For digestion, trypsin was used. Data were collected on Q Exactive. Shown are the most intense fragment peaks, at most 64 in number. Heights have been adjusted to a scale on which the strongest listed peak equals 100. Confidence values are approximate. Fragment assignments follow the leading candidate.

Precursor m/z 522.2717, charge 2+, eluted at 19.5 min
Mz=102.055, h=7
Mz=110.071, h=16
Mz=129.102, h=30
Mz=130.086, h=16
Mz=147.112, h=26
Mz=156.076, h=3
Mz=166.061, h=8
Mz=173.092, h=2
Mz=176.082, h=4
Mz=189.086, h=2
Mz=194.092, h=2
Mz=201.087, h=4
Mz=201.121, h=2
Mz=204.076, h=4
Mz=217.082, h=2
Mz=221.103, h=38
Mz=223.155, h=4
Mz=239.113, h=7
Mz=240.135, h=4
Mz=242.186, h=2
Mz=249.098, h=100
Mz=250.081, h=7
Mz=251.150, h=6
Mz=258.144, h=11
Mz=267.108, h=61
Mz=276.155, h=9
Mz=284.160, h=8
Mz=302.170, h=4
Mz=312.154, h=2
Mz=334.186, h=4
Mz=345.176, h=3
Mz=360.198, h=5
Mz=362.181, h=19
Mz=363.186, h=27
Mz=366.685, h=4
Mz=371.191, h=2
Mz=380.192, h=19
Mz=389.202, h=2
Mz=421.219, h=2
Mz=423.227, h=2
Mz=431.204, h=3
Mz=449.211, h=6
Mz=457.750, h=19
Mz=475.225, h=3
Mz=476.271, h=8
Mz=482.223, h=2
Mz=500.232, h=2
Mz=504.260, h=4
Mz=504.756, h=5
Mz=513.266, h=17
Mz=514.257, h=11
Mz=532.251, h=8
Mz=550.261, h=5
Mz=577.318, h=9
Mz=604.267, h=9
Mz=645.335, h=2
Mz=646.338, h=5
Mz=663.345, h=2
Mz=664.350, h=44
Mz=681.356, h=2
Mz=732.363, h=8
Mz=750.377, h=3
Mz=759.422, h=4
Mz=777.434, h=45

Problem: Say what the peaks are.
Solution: 147.112: y1 | 276.155: y2 | 363.186: y3 | 476.271: y4 | 577.318: y5 | 664.350: y6 | 777.434: y7 | 457.750: y8 2+ | 267.108: b2 | 380.192: b3 | 681.356: b6 | 129.102: y1-H2O | 130.086: y1-NH3 | 258.144: y2-H2O | 345.176: y3-H2O | 646.338: y6-H2O | 759.422: y7-H2O | 249.098: b2-H2O | 362.181: b3-H2O | 550.261: b5-H2O | 663.345: b6-H2O | 750.377: b7-H2O | 102.055: a1 | 239.113: a2 | 513.266: precursor-H2O 2+ | 189.086: int ST | 201.121: int LS | 217.082: int SE | 223.155: int HL-CO | 251.150: int HL | 284.160: int LST-H2O | 302.170: int LST | 389.202: int STLS | 110.071: imm. H

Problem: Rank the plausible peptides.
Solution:
1. EHLSTLSEK [0.99]

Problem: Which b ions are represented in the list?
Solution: b2, b3 and b6.

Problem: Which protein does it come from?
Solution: Apolipoprotein A-I (APOA1, P02647), residues 222 to 230.

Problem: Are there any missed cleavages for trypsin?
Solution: The peptide contains none.

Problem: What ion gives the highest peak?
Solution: Ion: b2-H2O. m/z: 249.098. Corresponds to the first 2 residues (EH), charge 1+ after loss of water.